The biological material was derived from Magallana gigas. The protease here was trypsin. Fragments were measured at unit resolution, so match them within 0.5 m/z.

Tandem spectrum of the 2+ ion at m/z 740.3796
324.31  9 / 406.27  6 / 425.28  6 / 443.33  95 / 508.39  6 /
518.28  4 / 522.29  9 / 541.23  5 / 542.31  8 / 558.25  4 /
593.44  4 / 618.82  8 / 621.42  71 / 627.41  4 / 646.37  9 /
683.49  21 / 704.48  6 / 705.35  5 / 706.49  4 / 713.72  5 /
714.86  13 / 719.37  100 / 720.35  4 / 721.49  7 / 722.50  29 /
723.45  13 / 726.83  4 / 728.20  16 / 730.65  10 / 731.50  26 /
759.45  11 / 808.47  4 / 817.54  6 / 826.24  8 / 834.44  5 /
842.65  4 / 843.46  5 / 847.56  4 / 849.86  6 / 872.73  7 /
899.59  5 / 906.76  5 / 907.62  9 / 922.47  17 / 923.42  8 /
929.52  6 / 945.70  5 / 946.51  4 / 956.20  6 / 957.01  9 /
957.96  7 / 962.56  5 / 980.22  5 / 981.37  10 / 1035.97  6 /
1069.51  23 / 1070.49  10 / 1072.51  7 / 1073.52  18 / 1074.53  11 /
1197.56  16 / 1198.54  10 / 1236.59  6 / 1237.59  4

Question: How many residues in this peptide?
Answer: It has 12 residues.

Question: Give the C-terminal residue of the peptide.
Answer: It is lysine (K).

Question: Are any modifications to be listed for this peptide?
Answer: Nope.

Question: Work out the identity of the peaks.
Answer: 518.28 [y4] | 646.37 [y5 +Q] | 759.45 [y6 +L] | 922.47 [y7 +Y] | 1069.51 [y8 +F] | 1197.56 [y9 +Q] | 683.49 [y11++ +PA] | 558.25 [b5] | 834.44 [b7 +YL] | 962.56 [b8 +Q] | 541.23 [b5-NH3] | 1073.52 [b9-H2O] | 731.50 [precursor-H2O++] | 923.42 [y7 isotope] | 1070.49 [y8 isotope] | 1198.54 [y9 isotope]

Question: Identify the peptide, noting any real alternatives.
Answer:
1) NPAQFYLQEIEK: 0.99

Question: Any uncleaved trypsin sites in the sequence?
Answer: No site was missed.